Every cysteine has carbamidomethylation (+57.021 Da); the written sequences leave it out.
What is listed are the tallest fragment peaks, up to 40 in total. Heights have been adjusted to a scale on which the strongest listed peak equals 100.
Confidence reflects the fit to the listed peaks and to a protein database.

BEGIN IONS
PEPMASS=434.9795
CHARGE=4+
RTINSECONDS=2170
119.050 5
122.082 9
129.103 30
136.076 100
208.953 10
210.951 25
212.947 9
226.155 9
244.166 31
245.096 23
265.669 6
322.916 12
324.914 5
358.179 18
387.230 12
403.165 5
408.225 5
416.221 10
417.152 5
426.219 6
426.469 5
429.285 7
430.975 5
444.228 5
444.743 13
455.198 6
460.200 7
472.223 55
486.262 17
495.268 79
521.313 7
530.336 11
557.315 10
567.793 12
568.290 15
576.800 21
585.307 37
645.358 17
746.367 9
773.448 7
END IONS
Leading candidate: PM[+15.9949]INLYTDKDTGKPK [99%]
Molecular formula: C76H125N19O25S | From protein: TATA-binding protein-associated factor 2N (TAF15, Q92804) | Neutral mass: 1735.889 Da | Order not fixed by the main ion series: P1-M2, G12-K13, P14-K15
Fragment matches: 129.103 y1-H2O, 136.076 Y immonium, 226.155 y2-H2O, 244.166 y2, 245.096 b2, 265.669 y5++, 358.179 b3, 387.230 y7++, 408.225 b4-CH4SO, 429.285 y4, 444.228 a4, 444.743 y8++, 455.198 b4-NH3, 472.223 b4, 486.262 y9-H2O++, 495.268 y9++, 521.313 b5-CH4SO, 530.336 y5, 557.315 a5, 567.793 y10-H2O++, 568.290 y10-H2O++ isotope, 576.800 y10++, 585.307 b5, 645.358 y6, 773.448 y7

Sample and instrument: Sample: Homo sapiens. Protease: trypsin. Tandem mass spectra were obtained by HCD.